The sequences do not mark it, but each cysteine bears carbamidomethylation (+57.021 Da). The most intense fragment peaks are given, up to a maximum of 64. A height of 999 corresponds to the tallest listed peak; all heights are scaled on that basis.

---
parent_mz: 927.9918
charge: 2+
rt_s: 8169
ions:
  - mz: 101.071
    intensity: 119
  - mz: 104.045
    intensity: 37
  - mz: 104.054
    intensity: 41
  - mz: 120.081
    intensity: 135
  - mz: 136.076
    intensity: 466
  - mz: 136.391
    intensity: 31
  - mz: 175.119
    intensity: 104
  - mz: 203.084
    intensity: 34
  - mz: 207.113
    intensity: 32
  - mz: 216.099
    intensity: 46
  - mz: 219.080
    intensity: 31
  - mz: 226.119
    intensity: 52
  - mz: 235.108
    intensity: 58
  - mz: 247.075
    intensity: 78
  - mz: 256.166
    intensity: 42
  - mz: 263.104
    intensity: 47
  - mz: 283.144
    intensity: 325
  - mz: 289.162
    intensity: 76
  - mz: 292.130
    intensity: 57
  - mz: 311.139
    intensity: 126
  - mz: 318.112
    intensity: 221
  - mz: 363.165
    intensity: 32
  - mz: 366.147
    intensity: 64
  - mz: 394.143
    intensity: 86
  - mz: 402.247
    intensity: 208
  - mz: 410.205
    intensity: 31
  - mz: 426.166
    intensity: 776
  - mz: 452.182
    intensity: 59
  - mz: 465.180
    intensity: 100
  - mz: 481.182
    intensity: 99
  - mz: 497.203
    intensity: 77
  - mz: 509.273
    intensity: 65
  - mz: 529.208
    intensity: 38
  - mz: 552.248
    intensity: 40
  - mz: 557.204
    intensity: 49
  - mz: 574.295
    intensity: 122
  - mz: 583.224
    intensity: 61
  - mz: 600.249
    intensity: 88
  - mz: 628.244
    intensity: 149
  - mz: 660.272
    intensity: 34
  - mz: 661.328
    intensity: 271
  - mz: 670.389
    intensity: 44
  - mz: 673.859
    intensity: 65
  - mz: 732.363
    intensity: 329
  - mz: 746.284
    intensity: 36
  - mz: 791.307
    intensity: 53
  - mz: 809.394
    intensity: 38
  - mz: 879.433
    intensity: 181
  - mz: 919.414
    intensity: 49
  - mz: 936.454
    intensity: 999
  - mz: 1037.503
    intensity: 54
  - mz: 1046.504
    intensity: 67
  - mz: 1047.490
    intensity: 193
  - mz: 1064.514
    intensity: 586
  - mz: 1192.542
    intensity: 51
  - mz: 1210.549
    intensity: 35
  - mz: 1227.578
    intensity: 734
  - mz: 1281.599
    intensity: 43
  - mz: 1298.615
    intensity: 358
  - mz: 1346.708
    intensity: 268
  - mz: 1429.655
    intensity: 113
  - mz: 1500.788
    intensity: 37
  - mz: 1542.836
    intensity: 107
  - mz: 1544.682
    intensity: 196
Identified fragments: immonium Q (101.071), immonium F (120.081), y1+ (175.119), b4+ (410.205), b5+ (509.273), y12++ (673.859), y7+ (809.394), y9+ (1037.503), y12+ (1346.708), y14+ (1542.836)
Match: SPQPVPLVIDNGSFQTR
Conf.: 85%
Modified residues: none
Precursor error: +3.0 ppm
Bonds covered: 6 of 16
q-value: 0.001

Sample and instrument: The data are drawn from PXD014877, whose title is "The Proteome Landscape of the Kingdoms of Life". The sample: organism: Gallus gallus; fraction: high-pH fraction 7. The sample was digested using trypsin. Spectra from Q Exactive, fragmentation method HCD.